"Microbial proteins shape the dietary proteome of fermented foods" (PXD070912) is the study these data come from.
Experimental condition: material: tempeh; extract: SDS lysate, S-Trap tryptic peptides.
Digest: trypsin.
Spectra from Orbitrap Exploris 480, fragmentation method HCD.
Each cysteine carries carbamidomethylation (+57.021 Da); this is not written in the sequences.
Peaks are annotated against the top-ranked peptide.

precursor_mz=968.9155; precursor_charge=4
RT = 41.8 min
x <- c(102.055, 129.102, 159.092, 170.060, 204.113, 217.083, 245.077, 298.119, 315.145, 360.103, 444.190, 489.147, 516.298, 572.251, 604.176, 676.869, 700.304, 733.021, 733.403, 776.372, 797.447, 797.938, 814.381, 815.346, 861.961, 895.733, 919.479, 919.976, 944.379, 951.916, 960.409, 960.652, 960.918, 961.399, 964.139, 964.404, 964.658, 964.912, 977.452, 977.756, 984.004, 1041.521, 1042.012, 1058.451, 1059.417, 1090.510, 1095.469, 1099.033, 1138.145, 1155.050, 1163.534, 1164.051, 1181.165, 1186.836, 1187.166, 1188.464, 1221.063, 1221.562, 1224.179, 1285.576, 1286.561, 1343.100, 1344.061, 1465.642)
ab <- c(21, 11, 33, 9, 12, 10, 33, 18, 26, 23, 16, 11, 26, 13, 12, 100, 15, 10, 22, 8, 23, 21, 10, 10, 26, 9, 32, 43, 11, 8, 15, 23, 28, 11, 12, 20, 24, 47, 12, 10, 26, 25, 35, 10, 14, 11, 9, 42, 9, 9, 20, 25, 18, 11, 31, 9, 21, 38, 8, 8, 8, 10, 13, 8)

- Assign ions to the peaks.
  516.298: y9++
676.869: y12++
733.403: y13++
797.447: y14++
861.961: y15++
919.479: y16++
984.004: y17++
1041.521: y18++
1099.033: y19++
733.021: y19+++
1163.534: y20++
1221.063: y21++
814.381: y21+++
1285.576: y22++
1343.100: y23++
895.733: y23+++
1058.451: y27+++
1186.836: y30+++
315.145: b2
444.190: b3
572.251: b4
700.304: b5
815.346: b6
944.379: b7
1059.417: b8
1188.464: b9
129.102: y1-H2O
1090.510: y19-NH3++
1155.050: y20-NH3++
298.119: b2-NH3
964.404: parent-H2O++++
964.658: parent-NH3++++
217.083: int(DE-CO)
245.077: int(DE)
360.103: int(DED)
489.147: int(DEDE)
102.055: imm. E
159.092: imm. W
919.976: y16++ isotope
964.912: parent-NH3++++ isotope
1187.166: y30+++ isotope
1221.562: y21++ isotope

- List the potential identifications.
  WQEQQDEDEDEDEDDEDEQIPSHPPRRPSHGK (secure)